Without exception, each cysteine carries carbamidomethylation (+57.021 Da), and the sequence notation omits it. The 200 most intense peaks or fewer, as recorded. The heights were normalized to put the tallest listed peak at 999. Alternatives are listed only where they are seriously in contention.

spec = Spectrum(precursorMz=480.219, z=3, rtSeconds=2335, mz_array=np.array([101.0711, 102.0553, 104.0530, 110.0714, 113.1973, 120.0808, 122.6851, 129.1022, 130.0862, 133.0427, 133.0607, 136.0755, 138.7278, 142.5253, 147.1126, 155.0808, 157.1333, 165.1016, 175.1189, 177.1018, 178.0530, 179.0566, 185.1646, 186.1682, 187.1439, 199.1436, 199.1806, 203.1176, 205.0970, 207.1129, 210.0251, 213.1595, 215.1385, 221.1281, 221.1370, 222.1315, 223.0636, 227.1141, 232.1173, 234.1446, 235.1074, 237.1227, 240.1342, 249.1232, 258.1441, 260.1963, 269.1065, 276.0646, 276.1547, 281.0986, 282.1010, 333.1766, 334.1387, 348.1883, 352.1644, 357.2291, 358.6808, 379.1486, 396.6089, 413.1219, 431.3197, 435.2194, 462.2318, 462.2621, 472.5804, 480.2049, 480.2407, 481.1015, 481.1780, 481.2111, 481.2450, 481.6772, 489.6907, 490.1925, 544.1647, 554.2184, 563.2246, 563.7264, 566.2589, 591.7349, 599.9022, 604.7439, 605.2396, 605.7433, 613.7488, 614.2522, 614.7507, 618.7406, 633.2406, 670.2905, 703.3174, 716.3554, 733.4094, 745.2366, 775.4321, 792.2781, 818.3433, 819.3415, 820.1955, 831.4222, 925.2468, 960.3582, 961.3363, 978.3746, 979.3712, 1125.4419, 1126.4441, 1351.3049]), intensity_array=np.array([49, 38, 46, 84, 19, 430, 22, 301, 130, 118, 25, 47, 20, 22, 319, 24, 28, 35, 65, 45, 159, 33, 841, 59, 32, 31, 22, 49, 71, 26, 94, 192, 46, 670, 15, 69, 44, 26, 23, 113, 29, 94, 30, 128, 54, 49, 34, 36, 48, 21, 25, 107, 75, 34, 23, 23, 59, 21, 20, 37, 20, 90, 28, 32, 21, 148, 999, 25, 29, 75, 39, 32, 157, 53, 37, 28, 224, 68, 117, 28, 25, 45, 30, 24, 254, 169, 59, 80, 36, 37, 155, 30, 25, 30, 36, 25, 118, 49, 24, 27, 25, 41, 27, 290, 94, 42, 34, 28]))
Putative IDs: {"VITFCDHMSNSK": "firm"}
Share of listed intensity explained: 62%; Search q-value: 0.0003
Labelled peaks:
imm M 104.0530
imm H 110.0714
imm F 120.0808
y1-H2O 129.1022
y1-NH3 130.0862
imm C(cam) 133.0427
y1 147.1126
a2 185.1646
a2+i 186.1682
internal IT-CO 187.1439
b2 213.1595
internal IT 215.1385
internal TF-CO 221.1281
internal TF-CO+i 222.1315
y2 234.1446
internal TF 249.1232
internal HM 269.1065
internal CD 276.0646
y3 348.1883
y6^2 352.1644
internal CDH 413.1219
y4 435.2194
y8^2 489.6907
y8^2+i 490.1925
internal CDHM 544.1647
y9-H2O^2 554.2184
y9^2 563.2246
y9^2+i 563.7264
y5 566.2589
y10-H2O^2 604.7439
y10^2 613.7488
y10^2+i 614.2522
y10^2+2i 614.7507
y11^2 670.2905
y6 703.3174
y7 818.3433
y7+i 819.3415
y8-H2O 960.3582
y8 978.3746
y8+i 979.3712
y9 1125.4419
y9+i 1126.4441

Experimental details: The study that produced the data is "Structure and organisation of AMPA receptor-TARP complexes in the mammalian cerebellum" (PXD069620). This one is from Sus scrofa domesticus. Native AMPA receptor complexes were purified from pig cerebellar synaptosomes with a GluA4-selective nanobody and analysed by label-free semi-quantitative proteomics to define core subunit and auxiliary subunit (TARP) composition. Triplicate purifications compared digitonin solubilisation, solubilisation with LMNG, and digitonin solubilisation after immunodepletion of GluA2. Experimental condition: material: cerebellar synaptosome AMPA receptor complexes; treatment: GluA4 nanobody (Nb74) pull-down. The protease used was trypsin. Instrument = Q Exactive Plus; fragmentation = HCD.